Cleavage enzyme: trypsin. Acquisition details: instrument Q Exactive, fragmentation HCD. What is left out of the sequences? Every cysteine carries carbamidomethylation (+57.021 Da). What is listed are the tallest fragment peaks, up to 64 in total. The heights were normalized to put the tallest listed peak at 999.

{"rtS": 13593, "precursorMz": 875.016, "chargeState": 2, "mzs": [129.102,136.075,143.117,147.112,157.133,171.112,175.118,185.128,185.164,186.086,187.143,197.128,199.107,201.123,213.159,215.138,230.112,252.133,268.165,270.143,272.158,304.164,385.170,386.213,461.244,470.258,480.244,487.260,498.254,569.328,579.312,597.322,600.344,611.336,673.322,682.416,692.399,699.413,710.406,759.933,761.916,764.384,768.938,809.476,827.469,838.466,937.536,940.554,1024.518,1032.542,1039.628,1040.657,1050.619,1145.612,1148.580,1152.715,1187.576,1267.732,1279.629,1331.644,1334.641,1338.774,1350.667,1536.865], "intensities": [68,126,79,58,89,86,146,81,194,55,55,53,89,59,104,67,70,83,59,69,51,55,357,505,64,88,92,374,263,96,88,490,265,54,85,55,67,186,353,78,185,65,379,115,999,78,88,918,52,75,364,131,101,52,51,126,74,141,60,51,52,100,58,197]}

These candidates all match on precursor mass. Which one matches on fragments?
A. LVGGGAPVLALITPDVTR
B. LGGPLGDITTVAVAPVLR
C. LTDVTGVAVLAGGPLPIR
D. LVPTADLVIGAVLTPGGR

D fits best.

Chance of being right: 99%
Matched peaks:
143.117  internal IG-CO
171.112  internal IG
175.118  y1
185.164  a2
187.143  internal LT-CO
197.128  internal VP
199.107  internal PT
213.159  b2
215.138  internal LT
252.133  internal PTA-H2O
270.143  internal PTA
385.170  internal PTAD
386.213  y4
487.260  y5
498.254  internal PTADL
569.328  a6
579.312  b6-H2O
597.322  b6
600.344  y6
692.399  b7-H2O
699.413  y7
710.406  b7
759.933  y16-H2O++
768.938  y16++
809.476  b8
827.469  y9
940.554  y10
1039.628  y11
1050.619  b11
1152.715  y12
1267.732  y13
1338.774  y14
1536.865  y16